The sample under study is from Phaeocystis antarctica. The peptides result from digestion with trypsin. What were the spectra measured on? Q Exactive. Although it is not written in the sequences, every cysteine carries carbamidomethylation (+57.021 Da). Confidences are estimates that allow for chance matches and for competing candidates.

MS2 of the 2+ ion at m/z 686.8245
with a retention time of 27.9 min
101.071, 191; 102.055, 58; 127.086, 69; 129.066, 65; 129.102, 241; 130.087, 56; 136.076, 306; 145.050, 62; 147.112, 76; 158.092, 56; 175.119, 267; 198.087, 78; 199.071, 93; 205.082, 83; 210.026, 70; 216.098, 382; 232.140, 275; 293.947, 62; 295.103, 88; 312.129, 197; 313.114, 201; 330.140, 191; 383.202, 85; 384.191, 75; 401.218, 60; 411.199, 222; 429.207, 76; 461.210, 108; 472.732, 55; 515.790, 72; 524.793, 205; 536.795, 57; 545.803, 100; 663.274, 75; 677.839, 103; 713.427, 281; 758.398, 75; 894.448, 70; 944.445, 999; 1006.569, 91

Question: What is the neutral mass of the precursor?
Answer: Result 1371.634 Da; calc: (m/z − 1.00728) × 2.

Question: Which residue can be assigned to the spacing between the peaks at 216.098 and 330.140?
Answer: The peaks are 114.042 apart, matching asparagine (N) with residue mass 114.043.

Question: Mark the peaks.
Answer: a1 (101.071), y1-17 (158.092), y1 (175.119), b2-18 (198.087), b2-17 (199.071), b2 (216.098), y2 (232.140), b3-18 (312.129), b3-17 (313.114), b3 (330.140), b4-18 (411.199), b4 (429.207), y4 (461.210), y9^2 (472.732), y6 (663.274), y9 (944.445)

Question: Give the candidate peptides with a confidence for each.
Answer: {"QSNVPALSDNDGR": "99%"}